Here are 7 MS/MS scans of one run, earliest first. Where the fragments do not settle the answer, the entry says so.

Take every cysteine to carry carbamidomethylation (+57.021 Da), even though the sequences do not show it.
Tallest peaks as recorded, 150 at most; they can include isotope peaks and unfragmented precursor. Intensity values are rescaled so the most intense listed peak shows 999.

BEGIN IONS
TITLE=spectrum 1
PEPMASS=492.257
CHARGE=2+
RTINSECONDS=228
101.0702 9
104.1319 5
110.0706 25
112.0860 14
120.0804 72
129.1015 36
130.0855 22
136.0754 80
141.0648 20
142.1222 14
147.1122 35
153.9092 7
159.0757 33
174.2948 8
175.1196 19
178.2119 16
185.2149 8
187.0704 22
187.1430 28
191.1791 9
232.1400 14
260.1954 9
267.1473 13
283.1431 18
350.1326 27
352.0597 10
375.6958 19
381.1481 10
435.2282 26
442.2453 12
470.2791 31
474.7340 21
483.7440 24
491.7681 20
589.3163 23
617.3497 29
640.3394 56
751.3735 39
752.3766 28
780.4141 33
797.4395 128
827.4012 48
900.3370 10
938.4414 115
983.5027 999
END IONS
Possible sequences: no peptide assigned

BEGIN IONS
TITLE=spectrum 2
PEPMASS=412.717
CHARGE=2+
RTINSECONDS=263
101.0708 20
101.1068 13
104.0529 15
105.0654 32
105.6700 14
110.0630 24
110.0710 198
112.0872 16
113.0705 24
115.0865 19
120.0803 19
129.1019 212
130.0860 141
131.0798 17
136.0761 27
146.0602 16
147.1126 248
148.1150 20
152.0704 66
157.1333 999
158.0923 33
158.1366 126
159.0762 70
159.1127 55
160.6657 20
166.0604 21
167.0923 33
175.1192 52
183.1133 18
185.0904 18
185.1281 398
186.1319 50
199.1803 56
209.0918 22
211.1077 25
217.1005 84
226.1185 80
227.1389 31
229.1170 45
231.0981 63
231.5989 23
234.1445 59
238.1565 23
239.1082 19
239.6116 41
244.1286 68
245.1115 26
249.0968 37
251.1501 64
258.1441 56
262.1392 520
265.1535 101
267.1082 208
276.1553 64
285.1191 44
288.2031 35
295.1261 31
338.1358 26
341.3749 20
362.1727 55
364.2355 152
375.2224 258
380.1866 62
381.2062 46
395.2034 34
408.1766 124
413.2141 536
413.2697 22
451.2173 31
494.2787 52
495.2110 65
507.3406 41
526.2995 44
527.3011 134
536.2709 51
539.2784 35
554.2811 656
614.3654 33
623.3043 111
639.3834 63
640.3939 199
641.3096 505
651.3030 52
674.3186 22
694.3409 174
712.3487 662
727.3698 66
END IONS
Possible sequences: no reliable match

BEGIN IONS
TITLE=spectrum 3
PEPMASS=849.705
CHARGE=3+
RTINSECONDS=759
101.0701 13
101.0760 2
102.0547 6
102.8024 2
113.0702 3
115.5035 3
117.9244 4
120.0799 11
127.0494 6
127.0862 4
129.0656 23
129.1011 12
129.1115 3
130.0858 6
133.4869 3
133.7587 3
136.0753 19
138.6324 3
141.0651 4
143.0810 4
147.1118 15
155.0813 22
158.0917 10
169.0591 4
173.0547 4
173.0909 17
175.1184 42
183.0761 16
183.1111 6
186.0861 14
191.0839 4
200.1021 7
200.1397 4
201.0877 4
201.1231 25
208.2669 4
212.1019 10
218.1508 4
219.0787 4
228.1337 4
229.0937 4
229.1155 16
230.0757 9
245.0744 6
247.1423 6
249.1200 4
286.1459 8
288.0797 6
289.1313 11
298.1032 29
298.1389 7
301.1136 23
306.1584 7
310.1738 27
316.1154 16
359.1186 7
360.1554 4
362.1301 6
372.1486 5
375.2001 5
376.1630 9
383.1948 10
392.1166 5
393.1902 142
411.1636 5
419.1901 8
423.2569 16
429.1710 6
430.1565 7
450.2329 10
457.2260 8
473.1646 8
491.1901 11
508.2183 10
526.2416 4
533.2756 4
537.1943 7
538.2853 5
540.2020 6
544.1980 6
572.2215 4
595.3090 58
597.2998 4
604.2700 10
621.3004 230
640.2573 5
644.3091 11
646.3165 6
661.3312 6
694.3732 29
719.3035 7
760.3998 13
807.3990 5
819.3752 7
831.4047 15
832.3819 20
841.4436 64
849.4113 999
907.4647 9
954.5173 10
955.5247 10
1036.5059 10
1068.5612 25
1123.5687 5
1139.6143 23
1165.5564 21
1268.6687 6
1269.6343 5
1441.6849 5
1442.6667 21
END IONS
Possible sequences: none found

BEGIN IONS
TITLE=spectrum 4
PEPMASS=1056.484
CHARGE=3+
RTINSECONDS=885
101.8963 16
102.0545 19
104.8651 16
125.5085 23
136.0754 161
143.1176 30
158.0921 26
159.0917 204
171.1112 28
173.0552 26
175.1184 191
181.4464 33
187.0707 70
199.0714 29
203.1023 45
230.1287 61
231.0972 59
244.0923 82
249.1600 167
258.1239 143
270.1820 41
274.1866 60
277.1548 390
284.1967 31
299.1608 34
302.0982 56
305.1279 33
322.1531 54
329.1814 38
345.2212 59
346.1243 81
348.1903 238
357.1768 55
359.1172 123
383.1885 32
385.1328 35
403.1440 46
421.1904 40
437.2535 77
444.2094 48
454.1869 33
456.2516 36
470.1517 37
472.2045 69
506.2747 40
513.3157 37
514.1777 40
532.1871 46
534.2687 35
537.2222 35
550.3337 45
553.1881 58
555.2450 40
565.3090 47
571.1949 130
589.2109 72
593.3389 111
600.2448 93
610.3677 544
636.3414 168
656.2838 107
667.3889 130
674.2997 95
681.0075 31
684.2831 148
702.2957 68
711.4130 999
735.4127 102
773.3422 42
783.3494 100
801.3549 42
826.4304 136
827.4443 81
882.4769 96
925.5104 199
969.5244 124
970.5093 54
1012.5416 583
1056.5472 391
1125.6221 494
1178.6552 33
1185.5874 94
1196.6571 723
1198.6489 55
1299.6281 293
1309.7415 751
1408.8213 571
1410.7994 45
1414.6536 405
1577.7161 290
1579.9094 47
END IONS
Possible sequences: none found

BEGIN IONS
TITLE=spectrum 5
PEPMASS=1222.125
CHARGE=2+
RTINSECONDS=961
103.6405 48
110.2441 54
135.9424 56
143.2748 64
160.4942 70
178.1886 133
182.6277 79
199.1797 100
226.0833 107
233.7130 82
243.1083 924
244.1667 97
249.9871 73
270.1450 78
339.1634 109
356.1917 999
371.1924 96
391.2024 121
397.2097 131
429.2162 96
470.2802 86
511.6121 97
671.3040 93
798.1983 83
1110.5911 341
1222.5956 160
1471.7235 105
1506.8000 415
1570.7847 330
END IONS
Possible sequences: unknown

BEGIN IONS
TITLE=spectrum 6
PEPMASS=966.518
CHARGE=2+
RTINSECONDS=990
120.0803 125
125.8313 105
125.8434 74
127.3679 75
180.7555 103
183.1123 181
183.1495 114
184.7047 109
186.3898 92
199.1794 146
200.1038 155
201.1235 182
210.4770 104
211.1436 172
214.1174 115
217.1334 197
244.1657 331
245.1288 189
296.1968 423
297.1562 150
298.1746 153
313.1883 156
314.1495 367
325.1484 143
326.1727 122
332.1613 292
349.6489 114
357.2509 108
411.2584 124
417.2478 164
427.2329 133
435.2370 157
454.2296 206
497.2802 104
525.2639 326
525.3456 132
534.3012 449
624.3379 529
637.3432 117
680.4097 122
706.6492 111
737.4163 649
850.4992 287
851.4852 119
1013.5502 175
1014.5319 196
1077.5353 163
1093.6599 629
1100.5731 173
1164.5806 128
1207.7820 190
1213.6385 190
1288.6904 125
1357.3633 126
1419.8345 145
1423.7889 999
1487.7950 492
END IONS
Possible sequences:
1. FPSLPILSPALM[+15.9949]DVPYR, 90%
Explained intensity: 34%
Ion assignments: 120.08 = immonium F, 217.13 = a2, 245.13 = b2, 298.17 = PSL internal, 314.15 = b3-18, 332.16 = b3, 411.26 = SLPI internal, 427.23 = b4-18, 435.24 = y3, 534.30 = y4, 1077.54 = y9, 1100.57 = y10-64, 1164.58 = y10, 1423.79 = y13-64, 1487.80 = y13

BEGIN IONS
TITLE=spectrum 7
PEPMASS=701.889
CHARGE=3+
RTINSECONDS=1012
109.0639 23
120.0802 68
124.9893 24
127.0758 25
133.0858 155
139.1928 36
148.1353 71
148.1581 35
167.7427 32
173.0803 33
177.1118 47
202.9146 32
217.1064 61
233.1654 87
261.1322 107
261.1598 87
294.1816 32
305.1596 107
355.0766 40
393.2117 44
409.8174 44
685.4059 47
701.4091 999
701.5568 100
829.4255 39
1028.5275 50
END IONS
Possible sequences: no reliable match

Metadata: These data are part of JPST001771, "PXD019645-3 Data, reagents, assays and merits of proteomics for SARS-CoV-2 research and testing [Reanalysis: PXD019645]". The study provides deep proteomes of cell line models used in SARS-CoV-2 research (Calu-3, Caco-2, ACE2-transfected A549, Vero E6) and follows proteome changes upon SARS-CoV-2 infection of Vero E6 cells. It also builds spectral libraries for DIA and PRM assays of viral proteins. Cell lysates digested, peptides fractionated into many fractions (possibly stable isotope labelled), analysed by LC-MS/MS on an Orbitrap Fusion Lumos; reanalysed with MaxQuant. Sample details: material: cells. enzyme=trypsin. The experiment used Orbitrap Fusion Lumos as its mass spectrometer.